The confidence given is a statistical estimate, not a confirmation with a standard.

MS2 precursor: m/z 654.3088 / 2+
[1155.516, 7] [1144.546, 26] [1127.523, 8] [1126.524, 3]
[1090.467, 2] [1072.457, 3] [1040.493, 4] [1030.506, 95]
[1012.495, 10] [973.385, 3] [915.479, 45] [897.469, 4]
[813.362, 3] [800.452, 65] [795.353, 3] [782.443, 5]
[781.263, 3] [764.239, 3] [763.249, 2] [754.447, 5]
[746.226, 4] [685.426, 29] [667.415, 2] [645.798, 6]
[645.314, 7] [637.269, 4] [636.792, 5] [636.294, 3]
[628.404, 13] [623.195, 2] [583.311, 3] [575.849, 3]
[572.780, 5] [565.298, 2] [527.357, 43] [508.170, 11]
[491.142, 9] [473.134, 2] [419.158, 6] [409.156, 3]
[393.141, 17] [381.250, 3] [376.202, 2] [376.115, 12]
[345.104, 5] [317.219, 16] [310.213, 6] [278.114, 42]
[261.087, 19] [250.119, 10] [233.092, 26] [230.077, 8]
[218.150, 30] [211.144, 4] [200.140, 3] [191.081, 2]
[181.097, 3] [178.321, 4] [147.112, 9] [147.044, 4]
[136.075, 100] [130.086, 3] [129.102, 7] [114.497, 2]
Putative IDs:
- YNDDDGTPLVAK - confident, 99%
Mods: none
Molecular formula: C56H86N14O22
Calculated monoisotopic mass: 1306.6041 Da
Precursor error: -0.8 ppm
Intensity explained: 86%
Backbone bonds with an ion: 10 of 11
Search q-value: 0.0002
Observed mass: 1306.603 Da
Residues whose order the peaks leave open: P8-L9
Peaks accounted for: imm. Y at 136.075; y(10) at 1030.506; y(8) at 800.452; y(9) at 915.479; y(5) at 527.357; b(2) at 278.114; y(2) at 218.150; y(7) at 685.426; y(11) at 1144.546; b(2)-NH3 at 261.087; b(3) at 393.141; y(3) at 317.219; y(6) at 628.404; b(3)-NH3 at 376.115; b(4) at 508.170; y(10)-H2O at 1012.495; a(2) at 250.119; b(4)-NH3 at 491.142; y(1) at 147.112; internal ND at 230.077; y(11)-NH3 at 1127.523; y(1)-H2O at 129.102; internal PLV at 310.213; p-NH3++ at 645.798; internal NDD at 345.104; y(8)-H2O at 782.443; y(11)++ at 572.780; y(9)-H2O at 897.469; internal PL at 211.144; b(7) at 781.263; y(2)-H2O at 200.140; internal PLVA at 381.250; y(1)-NH3 at 130.086; b(9)-H2O at 973.385; b(10)-H2O at 1072.457; b(7)-NH3 at 764.239; b(7)-H2O at 763.249; b(5) at 623.195; y(7)-H2O at 667.415; b(10) at 1090.467

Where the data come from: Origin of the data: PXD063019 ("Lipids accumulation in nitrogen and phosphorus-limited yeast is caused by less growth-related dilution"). Species listed for the study: Yarrowia lipolytica and Rhodotorula toruloides. Sample details: strain: IFO0880; material: cells; method: label-free data-dependent acquisition, Orbitrap Fusion Lumos. For digestion, trypsin was used. The experiment used HCD for fragmentation.